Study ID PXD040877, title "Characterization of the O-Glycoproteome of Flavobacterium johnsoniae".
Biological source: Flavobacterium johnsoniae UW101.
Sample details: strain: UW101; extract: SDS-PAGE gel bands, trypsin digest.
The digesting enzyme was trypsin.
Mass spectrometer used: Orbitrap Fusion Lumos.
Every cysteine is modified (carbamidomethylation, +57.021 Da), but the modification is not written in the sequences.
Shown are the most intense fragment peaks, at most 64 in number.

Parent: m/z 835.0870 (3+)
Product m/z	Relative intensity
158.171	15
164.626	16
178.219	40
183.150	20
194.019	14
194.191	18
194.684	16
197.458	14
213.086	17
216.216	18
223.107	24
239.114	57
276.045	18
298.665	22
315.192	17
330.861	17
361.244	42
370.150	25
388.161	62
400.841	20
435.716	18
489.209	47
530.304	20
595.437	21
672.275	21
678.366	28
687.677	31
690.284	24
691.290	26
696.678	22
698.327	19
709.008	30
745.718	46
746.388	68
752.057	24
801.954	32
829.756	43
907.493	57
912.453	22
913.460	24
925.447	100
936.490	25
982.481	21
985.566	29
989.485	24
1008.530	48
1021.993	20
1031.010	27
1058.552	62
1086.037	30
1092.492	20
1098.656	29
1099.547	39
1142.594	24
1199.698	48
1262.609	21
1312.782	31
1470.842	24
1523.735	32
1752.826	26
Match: SYHTSNPDMSALTLEREPITLK
Est. probability: 0.90
Not ruled out: none found
Mods: none
Molecular formula: C108H175N29O37S
Precursor mass error: -1.3 ppm
Cleavages seen: 9 of 21
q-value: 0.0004
Protein's organism: Flavobacterium johnsoniae
Measured neutral mass: 2502.239 Da
Matched peaks: {"y3": 361.244, "y8": 985.566, "y9": 1098.656, "y10": 1199.698, "y11": 1312.782, "y13": 1470.842, "y16^2": 907.493, "y19^2": 1058.552, "b3": 388.161, "b4": 489.209, "b6": 690.284, "b3-H2O": 370.150, "b6-H2O": 672.275, "a2": 223.107}